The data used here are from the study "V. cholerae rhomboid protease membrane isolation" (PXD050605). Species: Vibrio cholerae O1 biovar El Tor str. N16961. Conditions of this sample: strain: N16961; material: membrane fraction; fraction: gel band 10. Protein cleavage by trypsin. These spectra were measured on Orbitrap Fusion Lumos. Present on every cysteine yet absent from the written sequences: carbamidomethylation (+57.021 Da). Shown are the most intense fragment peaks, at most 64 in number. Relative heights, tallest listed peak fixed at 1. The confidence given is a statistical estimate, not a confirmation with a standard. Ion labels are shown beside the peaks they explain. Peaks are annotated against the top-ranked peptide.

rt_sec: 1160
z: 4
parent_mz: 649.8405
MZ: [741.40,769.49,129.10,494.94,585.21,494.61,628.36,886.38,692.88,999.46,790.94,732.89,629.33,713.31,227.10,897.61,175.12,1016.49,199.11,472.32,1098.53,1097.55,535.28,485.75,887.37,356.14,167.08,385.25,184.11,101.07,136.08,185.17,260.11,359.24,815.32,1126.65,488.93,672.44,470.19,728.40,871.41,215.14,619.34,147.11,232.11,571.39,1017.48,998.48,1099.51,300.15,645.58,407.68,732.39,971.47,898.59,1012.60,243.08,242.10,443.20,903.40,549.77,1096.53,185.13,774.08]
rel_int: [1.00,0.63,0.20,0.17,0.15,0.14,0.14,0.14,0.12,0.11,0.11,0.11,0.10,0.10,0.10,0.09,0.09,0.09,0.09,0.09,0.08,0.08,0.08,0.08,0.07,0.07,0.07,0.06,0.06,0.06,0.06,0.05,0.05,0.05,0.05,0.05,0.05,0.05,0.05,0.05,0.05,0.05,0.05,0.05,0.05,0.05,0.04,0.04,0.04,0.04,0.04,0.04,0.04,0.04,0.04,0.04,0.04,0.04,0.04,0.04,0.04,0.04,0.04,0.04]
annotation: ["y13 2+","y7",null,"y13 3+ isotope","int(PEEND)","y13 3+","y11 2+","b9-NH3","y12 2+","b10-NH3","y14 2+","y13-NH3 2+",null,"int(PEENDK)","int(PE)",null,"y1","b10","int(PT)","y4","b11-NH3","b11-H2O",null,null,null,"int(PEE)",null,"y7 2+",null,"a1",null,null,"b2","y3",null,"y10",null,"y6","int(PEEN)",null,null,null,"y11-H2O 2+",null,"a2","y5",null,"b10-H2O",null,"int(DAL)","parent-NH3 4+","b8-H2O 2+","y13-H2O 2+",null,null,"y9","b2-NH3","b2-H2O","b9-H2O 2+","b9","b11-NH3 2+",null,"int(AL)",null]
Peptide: QMQSGGKDALVPEENDKPTVIALR
Estimated probability: 99%
Modifications: none | Formula: C110H186N32O38S | Monoisotopic mass: 2595.3327 Da | Matched intensity: 77% | Bond coverage: 14 of 23 | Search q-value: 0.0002 | Taxon: Vibrio cholerae | Observed mass: 2595.333 Da | Order taken from the database: Q1-M2, Q3-A9, D16-K17, A22-L23